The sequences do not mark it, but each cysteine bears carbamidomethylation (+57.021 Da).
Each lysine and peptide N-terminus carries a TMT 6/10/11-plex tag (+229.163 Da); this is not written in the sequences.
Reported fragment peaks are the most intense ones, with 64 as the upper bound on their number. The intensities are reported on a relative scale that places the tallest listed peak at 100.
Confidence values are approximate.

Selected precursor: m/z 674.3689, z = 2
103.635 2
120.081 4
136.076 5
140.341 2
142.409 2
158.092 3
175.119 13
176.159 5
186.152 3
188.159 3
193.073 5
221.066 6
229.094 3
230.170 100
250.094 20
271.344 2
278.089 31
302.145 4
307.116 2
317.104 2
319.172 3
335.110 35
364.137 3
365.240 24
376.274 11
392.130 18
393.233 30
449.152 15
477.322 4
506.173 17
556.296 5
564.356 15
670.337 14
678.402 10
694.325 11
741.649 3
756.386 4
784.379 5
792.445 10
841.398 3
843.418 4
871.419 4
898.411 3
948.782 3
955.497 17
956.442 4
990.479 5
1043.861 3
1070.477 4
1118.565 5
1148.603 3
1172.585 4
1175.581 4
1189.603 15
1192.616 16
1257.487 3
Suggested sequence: YYNNSTK
Estimated confidence: 0.99
PTMs: only the fixed ones
Formula: C55[13C]8H96N12[15N]2O18
Share of listed intensity explained: 47%
Cleavages seen: 6 of 6
Species: Homo sapiens
Neutral mass: 1346.723 Da
Termini: one end was not made by the enzyme
Residues whose order the peaks leave open: none
Ions assigned: immonium Y (136.076), tag ion (230.170), a1 (365.240), y1 (376.274), b1 (393.233), y2 (477.322), b2 (556.296), y3 (564.356), b3 (670.337), y4 (678.402), a4 (756.386), b4 (784.379), y5 (792.445), a5 (843.418), b5 (871.419), y6 (955.497)

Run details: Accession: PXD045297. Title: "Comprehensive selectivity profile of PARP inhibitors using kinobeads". The biological material was derived from Homo sapiens. Kinobeads competition pull-down with PARP inhibitors (olaparib, talazoparib, niraparib) in a lysate mix of human cell lines and placenta, in a 9-point dose-response with TMT quantification. The aim is to find kinase off-targets of each inhibitor. Experimental condition: material: lysate mix of HEK293, K-562, HepG2 cells and placenta; method: kinobeads pull-down, TMT labelled. Protein cleavage by trypsin.